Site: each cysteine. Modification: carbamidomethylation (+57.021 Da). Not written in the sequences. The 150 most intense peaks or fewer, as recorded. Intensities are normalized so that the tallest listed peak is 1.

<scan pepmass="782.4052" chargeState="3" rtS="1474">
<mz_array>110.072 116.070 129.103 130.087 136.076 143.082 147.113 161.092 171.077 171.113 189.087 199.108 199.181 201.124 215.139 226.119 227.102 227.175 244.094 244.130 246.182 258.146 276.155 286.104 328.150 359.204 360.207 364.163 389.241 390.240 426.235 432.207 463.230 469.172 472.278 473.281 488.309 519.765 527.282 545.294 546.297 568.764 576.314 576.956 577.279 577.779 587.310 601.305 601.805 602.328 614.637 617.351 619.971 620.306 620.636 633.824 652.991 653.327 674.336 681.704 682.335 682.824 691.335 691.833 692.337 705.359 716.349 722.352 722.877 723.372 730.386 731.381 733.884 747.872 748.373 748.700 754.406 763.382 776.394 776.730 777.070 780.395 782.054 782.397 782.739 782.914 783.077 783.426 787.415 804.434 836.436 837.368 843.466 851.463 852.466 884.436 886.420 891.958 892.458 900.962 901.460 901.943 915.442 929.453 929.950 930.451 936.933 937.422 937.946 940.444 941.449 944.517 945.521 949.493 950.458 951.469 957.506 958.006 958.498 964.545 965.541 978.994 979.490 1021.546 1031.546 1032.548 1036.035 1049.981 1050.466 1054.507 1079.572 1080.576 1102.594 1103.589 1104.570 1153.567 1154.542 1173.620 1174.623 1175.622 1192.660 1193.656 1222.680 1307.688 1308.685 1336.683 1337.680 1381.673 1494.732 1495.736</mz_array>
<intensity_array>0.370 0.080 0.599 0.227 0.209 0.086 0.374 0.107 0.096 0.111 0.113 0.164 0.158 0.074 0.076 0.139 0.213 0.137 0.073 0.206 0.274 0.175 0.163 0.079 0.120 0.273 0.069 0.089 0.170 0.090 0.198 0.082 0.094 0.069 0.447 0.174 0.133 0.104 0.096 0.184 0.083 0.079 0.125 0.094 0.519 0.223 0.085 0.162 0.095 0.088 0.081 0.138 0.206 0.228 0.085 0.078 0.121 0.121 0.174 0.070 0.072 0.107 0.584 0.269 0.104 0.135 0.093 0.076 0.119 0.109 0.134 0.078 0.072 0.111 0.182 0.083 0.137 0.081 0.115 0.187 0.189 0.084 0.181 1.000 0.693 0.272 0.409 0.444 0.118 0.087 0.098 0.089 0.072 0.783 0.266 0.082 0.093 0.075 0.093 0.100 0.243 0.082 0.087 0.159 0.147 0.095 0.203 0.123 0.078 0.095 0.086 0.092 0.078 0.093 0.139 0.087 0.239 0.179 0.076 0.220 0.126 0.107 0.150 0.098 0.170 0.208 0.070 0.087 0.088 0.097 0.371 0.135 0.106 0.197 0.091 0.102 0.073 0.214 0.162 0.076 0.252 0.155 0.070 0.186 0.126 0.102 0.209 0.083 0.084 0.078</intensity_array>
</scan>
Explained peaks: 147.11 (y1), 276.16 (y2), 389.24 (y3), 488.31 (y4), 617.35 (y5), 754.41 (y6), 851.46 (y7), 426.24 (y7²⁺), 964.55 (y8), 1079.57 (y9), 1192.66 (y10), 1307.69 (y11), 722.88 (y12²⁺), 836.44 (y14²⁺), 900.96 (y15²⁺), 957.51 (y16²⁺), 1021.55 (y17²⁺), 189.09 (b2), 432.21 (b4), 545.29 (b5), 674.34 (b6), 787.42 (b7), 901.46 (b8), 519.77 (b9²⁺), 577.28 (b10²⁺), 633.82 (b11²⁺), 1381.67 (b12), 691.34 (b12²⁺), 1494.73 (b13), 747.87 (b13²⁺), 929.45 (b16²⁺), 978.99 (b17²⁺), 129.10 (y1-H2O), 130.09 (y1-NH3), 258.15 (y2-H2O), 891.96 (y15-H2O²⁺), 892.46 (y15-NH3²⁺), 171.08 (b2-H2O), 286.10 (b3-H2O), 527.28 (b5-H2O), 884.44 (b8-NH3), 568.76 (b10-NH3²⁺), 682.34 (b12-H2O²⁺), 682.82 (b12-NH3²⁺), 161.09 (a2), 776.39 (precursor-H2O³⁺), 776.73 (precursor-NH3³⁺), 244.13 (int DK), 364.16 (int PHE), 463.23 (int DLPH), 576.31 (int PHEVI), 705.36 (int PHEVIE), 110.07 (immonium H), 390.24 (y3 M+1), 546.30 (b5 M+1), 577.78 (b10²⁺ M+1), 691.83 (b12²⁺ M+1), 692.34 (b12²⁺ M+2), 723.37 (y12²⁺ M+1), 748.37 (b13²⁺ M+1), 777.07 (precursor-NH3³⁺ M+1), 852.47 (y7 M+1), 929.95 (b16²⁺ M+1), 930.45 (b16²⁺ M+2), 958.01 (y16²⁺ M+1), 965.54 (y8 M+1), 979.49 (b17²⁺ M+1), 1080.58 (y9 M+1), 1193.66 (y10 M+1), 1308.69 (y11 M+1), 1495.74 (b13 M+1)
What it could be: {"STDKLEINHDLDLPHEVIEK": "99%"}
Modified residues: none; Elemental formula: C102H165N27O36; Monoisotopic mass: 2344.1911 Da; Intensity explained: 51%; Cleavages seen: 18 of 19; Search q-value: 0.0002; Protein match: tRNA-aminoacylation cofactor ARC1 (ARC1, P46672); Position in protein: 113-132; Precursor neutral mass: 2344.194 Da; Residues the ladder does not order: S1-T2

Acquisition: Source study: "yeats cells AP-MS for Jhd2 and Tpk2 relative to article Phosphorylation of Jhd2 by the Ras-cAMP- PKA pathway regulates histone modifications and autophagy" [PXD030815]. Sample organism: Saccharomyces cerevisiae. Sample details: material: affinity-purified protein complexes from cell lysate; medium: YPD rich medium; time: grown to OD600 1.0; extract: anti-FLAG or IgG bead affinity purification, on-bead trypsin digest. Proteolysis was carried out with trypsin. Tandem mass spectra were obtained on Q Exactive HF by means of HCD fragmentation.